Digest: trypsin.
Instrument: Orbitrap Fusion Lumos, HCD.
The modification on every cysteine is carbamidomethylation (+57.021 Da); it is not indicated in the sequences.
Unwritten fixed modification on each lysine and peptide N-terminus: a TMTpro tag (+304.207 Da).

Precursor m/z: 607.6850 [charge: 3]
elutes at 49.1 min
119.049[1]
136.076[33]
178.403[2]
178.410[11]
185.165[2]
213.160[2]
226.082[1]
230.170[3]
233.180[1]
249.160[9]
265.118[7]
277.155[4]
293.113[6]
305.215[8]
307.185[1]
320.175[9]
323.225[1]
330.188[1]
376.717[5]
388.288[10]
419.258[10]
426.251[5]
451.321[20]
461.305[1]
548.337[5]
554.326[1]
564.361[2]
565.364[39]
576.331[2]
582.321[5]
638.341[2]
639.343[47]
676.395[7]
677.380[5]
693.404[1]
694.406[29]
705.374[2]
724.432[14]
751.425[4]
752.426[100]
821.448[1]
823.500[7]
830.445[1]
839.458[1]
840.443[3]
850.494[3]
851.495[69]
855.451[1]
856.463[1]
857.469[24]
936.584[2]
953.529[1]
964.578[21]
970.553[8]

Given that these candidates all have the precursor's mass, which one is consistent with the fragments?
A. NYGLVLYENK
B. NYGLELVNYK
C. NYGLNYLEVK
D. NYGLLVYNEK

Pick A, NYGLVLYENK. b and y ions matched: 11 for A, 5 for B, 5 for C and 8 for D.

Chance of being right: 99%
Matched peaks: 136.076 [imm Y], 185.165 [LV-CO internal], 213.160 [LV internal], 249.160 [LY-CO internal], 265.118 [YE-CO internal], 277.155 [LY internal], 293.113 [YE internal], 305.215 [intact tag], 419.258 [b(1)], 451.321 [y(1)], 548.337 [y(2)-NH3], 554.326 [a(2)], 565.364 [y(2)], 582.321 [b(2)], 639.343 [b(3)], 676.395 [y(3)-H2O], 677.380 [y(3)-NH3], 694.406 [y(3)], 724.432 [a(4)], 752.426 [b(4)], 823.500 [a(5)], 839.458 [y(4)-H2O], 840.443 [y(4)-NH3], 851.495 [b(5)], 857.469 [y(4)], 936.584 [a(6)], 953.529 [y(5)-NH3], 964.578 [b(6)], 970.553 [y(5)]